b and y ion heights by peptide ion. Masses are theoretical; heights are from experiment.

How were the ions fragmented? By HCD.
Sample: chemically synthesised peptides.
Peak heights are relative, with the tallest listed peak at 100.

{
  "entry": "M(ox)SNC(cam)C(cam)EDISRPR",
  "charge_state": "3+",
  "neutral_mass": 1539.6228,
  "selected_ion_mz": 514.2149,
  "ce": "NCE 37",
  "peak_list": [
  {"mz": 175.1190, "i": 14, "assignment": "y1"},
  {"mz": 214.6400, "i": 3, "assignment": "y3²⁺"},
  {"mz": 235.0747, "i": 12, "assignment": "b2"},
  {"mz": 258.1561, "i": 7, "assignment": "y4²⁺"},
  {"mz": 272.1717, "i": 43, "assignment": "y2"},
  {"mz": 314.6981, "i": 94, "assignment": "y5²⁺"},
  {"mz": 349.1176, "i": 5, "assignment": "b3"},
  {"mz": 372.2116, "i": 47, "assignment": "y6²⁺"},
  {"mz": 436.7329, "i": 74, "assignment": "y7²⁺"},
  {"mz": 515.3049, "i": 10, "assignment": "y4"},
  {"mz": 516.7482, "i": 100, "assignment": "y8²⁺"},
  {"mz": 596.7635, "i": 71, "assignment": "y9²⁺"},
  {"mz": 628.3889, "i": 20, "assignment": "y5"},
  {"mz": 653.7850, "i": 47, "assignment": "y10²⁺"},
  {"mz": 697.3010, "i": 46, "assignment": "y11²⁺"},
  {"mz": 743.4158, "i": 7, "assignment": "y6"},
  {"mz": 872.4584, "i": 3, "assignment": "y7"}
]
}

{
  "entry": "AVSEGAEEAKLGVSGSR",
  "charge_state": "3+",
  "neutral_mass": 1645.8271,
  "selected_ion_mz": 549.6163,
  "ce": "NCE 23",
  "peak_list": [
  {"mz": 171.1128, "i": 13, "assignment": "b2"},
  {"mz": 258.1448, "i": 2, "assignment": "b3"},
  {"mz": 387.1874, "i": 1, "assignment": "b4"},
  {"mz": 406.2045, "i": 2, "assignment": "y4"},
  {"mz": 437.7589, "i": 1, "assignment": "y9²⁺"},
  {"mz": 562.2944, "i": 3, "assignment": "y6"},
  {"mz": 566.8015, "i": 3, "assignment": "y11²⁺"},
  {"mz": 602.3200, "i": 3, "assignment": "y12²⁺"},
  {"mz": 630.8307, "i": 17, "assignment": "y13²⁺"},
  {"mz": 675.3784, "i": 1, "assignment": "y7"},
  {"mz": 695.3521, "i": 9, "assignment": "y14²⁺"},
  {"mz": 738.8681, "i": 100, "assignment": "y15²⁺"},
  {"mz": 788.4023, "i": 1, "assignment": "y16²⁺"}
]
}

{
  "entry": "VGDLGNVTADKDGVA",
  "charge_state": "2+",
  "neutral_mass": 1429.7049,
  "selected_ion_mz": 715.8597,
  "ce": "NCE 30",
  "peak_list": [
  {"mz": 157.0972, "i": 10, "assignment": "b2"},
  {"mz": 189.1234, "i": 10, "assignment": "y2"},
  {"mz": 272.1241, "i": 95, "assignment": "b3"},
  {"mz": 385.2082, "i": 15, "assignment": "b4"},
  {"mz": 442.2296, "i": 12, "assignment": "b5"},
  {"mz": 489.2667, "i": 18, "assignment": "y5"},
  {"mz": 556.2725, "i": 22, "assignment": "b6"},
  {"mz": 580.3013, "i": 3, "assignment": "y12²⁺"},
  {"mz": 604.2937, "i": 23, "assignment": "y6"},
  {"mz": 621.8017, "i": 10, "assignment": "b13²⁺"},
  {"mz": 655.3409, "i": 23, "assignment": "b7"},
  {"mz": 671.3359, "i": 9, "assignment": "b14²⁺"},
  {"mz": 675.3308, "i": 30, "assignment": "y7"},
  {"mz": 756.3887, "i": 8, "assignment": "b8"},
  {"mz": 776.3785, "i": 100, "assignment": "y8"},
  {"mz": 875.4469, "i": 29, "assignment": "y9"},
  {"mz": 942.4527, "i": 3, "assignment": "b10"},
  {"mz": 989.4898, "i": 23, "assignment": "y10"},
  {"mz": 1046.5112, "i": 54, "assignment": "y11"},
  {"mz": 1070.5476, "i": 5, "assignment": "b11"},
  {"mz": 1159.5953, "i": 7, "assignment": "y12"},
  {"mz": 1185.5746, "i": 7, "assignment": "b12"},
  {"mz": 1242.5961, "i": 15, "assignment": "b13"},
  {"mz": 1274.6223, "i": 4, "assignment": "y13"},
  {"mz": 1331.6438, "i": 5, "assignment": "y14"}
]
}